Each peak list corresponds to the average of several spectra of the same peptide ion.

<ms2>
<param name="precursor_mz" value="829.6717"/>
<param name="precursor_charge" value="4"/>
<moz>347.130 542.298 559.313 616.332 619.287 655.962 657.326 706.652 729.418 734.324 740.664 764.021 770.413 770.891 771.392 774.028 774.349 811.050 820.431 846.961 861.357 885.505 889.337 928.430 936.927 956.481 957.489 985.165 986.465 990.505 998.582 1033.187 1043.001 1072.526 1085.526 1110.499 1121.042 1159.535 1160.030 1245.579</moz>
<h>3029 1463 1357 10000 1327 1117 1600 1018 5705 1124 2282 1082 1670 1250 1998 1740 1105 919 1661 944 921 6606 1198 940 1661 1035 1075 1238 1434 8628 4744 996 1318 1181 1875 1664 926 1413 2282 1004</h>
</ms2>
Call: SMQPASPAHDGHGGPPVHGVSNTVIGVLGGGQLGK
Match confidence: 90%
Also possible: none
Mods: none
Assigned peaks:
ion	m/z
b3	347.13
y6	559.31
y7	616.33
b22+++	706.65
y8	729.42
b25+++	811.05
y18++	846.96
y10	885.51
y32+++	990.51
y11	998.58
y33+++	1033.19
b24++	1159.54
b24++ 13C	1160.03

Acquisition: Organism(s): Zea mays. Method used for fragmentation: CID.